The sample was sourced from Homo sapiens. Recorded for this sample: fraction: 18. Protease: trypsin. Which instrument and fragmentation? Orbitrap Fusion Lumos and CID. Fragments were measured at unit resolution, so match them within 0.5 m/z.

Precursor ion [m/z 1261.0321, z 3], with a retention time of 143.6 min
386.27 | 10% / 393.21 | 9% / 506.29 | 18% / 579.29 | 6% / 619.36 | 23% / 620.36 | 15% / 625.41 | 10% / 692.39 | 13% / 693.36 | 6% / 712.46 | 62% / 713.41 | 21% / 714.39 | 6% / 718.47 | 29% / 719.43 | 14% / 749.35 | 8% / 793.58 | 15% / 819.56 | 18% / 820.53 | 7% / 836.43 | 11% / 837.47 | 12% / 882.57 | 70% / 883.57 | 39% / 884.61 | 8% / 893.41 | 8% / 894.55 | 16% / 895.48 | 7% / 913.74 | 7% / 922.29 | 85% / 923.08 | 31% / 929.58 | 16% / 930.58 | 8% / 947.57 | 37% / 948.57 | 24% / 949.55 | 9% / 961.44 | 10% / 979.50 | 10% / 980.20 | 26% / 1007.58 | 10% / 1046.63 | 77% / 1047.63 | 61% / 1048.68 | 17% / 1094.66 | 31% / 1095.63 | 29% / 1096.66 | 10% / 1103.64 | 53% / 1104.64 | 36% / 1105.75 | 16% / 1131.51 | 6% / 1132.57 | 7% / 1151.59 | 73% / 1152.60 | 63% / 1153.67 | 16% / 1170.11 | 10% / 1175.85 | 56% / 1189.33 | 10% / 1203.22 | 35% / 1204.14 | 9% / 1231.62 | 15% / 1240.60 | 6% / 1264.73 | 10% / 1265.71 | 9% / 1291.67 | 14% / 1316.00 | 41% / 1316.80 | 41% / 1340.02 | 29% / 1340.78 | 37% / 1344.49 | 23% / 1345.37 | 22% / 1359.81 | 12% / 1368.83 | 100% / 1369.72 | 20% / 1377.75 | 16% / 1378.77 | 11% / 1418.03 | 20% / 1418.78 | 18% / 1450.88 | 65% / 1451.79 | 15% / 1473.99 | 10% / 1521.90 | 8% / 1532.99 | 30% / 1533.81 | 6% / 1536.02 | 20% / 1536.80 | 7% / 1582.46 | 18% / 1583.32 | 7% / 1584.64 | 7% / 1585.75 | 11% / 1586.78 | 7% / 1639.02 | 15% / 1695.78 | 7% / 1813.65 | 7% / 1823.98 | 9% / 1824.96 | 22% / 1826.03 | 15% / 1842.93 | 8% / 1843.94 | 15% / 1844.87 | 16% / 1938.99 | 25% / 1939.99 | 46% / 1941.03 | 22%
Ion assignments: b1 = 393.21, b2 = 506.29, b3 = 619.36, y5 = 712.46, y5 iso1 = 713.41, b4 = 718.47, b4 iso1 = 719.43, y14 2+ = 793.58, b5 = 819.56, b5 iso1 = 820.53, y7 = 882.57, y7 iso1 = 883.57, y16 2+ = 922.29, b6-H2O = 929.58, b6 = 947.57, b6 iso1 = 948.57, y17 2+ or y8-H2O = 979.50, b7 = 1046.63, b7 iso1 = 1047.63, y9 = 1094.66, b8 = 1103.64, b8 iso1 = 1104.64, y10 = 1151.59, y10 iso1 = 1152.60, b31 3+ = 1231.62, y11 = 1264.73, y11 iso1 = 1265.71, y23 2+ = 1291.67, b22 2+ = 1316.00, y24 2+ = 1340.02, b23 2+ = 1344.49, y12-H2O or y25-NH3 2+ = 1359.81, y12 = 1377.75, y12 iso1 = 1378.77, y26 2+ = 1418.03, b15 = 1823.98, y16-H2O = 1824.96, y16-H2O iso1 = 1826.03, y16 = 1842.93, b16 = 1938.99
Top hit: [TMT6plex]-YIIVTQVGPGPQILDDPC[Carbamidomethyl]AHLLGPDGLPK[TMT6plex]PAA (prob. 0.99)
PTMs: a TMT 6/10/11-plex tag on the N-terminus, carbamidomethylation on C18 and a TMT 6/10/11-plex tag on K29; Share of listed intensity explained: 53%; Bonds covered: 19 of 31; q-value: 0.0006; Protein: Diphosphomevalonate decarboxylase (MVD, P53602); Precursor neutral mass: 3780.074 Da